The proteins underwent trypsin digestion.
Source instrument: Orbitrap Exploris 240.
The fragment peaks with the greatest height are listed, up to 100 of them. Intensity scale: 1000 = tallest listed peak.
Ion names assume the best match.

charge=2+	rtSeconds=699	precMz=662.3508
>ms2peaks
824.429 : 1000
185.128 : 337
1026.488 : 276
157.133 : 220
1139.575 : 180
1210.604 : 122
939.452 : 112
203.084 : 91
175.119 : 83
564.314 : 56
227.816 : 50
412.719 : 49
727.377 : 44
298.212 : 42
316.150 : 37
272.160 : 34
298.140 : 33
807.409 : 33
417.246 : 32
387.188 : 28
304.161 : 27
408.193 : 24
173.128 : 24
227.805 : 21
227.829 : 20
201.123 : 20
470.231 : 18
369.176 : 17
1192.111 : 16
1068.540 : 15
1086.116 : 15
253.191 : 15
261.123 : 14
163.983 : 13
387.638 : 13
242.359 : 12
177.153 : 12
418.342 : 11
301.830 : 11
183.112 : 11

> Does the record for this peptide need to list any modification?
No, there is none to report.

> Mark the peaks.
175.119,y1
304.161,y2
417.246,y3
564.314,y4
727.377,y5
824.429,y6
412.719,y6 2+
939.452,y7
470.231,y7 2+
1026.488,y8
1139.575,y9
1210.604,y10
185.128,b2
298.212,b3
807.409,y6-NH3
157.133,a2
173.128,int. LS-CO
183.112,int. LS-H2O
201.123,int. LS
261.123,int. PY
272.160,int. ALS
298.140,int. LSD-H2O
316.150,int. LSD
387.188,int. ALSD
408.193,int. PYF

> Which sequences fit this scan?
IALSDPYFIER
Estimated probability: 99%

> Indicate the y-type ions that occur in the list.
y1, y2, y3, y4, y5, y6, y7, y8, y9 and y10.